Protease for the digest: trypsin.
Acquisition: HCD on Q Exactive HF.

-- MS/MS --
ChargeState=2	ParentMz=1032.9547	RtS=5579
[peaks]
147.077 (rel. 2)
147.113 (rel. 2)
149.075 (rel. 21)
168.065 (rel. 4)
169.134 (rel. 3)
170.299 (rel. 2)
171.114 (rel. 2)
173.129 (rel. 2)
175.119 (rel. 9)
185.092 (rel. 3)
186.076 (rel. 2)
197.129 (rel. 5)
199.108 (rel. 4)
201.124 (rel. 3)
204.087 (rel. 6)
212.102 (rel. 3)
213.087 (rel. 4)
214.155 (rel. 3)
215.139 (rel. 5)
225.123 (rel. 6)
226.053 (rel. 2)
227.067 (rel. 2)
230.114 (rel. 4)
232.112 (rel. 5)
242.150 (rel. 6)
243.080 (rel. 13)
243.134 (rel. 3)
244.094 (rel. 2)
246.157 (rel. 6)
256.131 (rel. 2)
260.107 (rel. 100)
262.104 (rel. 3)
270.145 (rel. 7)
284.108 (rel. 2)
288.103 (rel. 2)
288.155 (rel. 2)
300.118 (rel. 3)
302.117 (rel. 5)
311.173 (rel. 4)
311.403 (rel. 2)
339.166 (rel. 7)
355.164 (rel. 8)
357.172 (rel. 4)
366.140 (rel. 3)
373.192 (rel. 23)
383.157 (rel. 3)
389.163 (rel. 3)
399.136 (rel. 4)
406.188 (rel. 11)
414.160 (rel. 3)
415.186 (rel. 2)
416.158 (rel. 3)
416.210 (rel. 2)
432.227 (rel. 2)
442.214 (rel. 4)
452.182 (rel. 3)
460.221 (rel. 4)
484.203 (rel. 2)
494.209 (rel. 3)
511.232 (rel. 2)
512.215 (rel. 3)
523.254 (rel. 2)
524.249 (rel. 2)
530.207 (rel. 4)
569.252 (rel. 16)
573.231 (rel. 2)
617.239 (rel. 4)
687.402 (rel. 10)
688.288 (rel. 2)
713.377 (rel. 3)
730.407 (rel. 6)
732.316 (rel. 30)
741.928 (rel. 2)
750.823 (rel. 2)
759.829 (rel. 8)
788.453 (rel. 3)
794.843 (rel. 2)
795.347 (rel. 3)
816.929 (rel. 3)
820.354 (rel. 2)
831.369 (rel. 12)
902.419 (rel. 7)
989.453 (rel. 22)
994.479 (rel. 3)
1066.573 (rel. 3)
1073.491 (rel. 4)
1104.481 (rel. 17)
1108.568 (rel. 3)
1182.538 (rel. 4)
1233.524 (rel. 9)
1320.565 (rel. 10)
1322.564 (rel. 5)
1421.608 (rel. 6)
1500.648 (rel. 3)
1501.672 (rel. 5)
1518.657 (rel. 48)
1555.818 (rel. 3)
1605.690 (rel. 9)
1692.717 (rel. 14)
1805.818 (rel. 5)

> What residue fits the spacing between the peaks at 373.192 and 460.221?
The interval measures 87.029 and matches serine (S), residue mass 87.032.

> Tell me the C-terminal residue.
Arginine, i.e. R.

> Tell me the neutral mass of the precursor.
Subtract 1.00728 from the m/z and multiply the result by 2: 2063.895 Da.

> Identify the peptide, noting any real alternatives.
MQLSSPTSEDSAVYYC[+57.0215]AR
Estimated probability: 99%

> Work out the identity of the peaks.
171.114  AV internal
173.129  LS-28 internal
175.119  y1
185.092  SP internal
199.108  PT internal
201.124  LS internal
214.155  QL-28 internal
232.112  a2
242.150  QL internal
243.080  b2-17
246.157  y2
260.107  b2
270.145  LSS-18 internal
288.155  LSS internal
373.192  b3
389.163  y3-17
406.188  y3
415.186  PTSE internal
432.227  a4
442.214  b4-18
460.221  b4
530.207  PTSED internal
569.252  y4
617.239  PTSEDS internal
732.316  y5
750.823  y13-18(2+)
759.829  y13(2+)
902.419  y7
989.453  y8
1104.481  y9
1233.524  y10
1320.565  y11
1421.608  y12
1500.648  y13-18
1518.657  y13
1605.690  y14
1692.717  y15
1805.818  y16

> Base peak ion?
Ion: b2. m/z: 260.107. Corresponds to the first 2 residues (MQ), charge 1+.

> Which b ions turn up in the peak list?
b2, b3 and b4.

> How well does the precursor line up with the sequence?
Calculated m/z 1032.9537 implies an error of +1.0 ppm.

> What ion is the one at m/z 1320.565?
Peak at m/z 1320.565, assigned y11: the last 11 residues (SEDSAVYYCAR), charge 1+.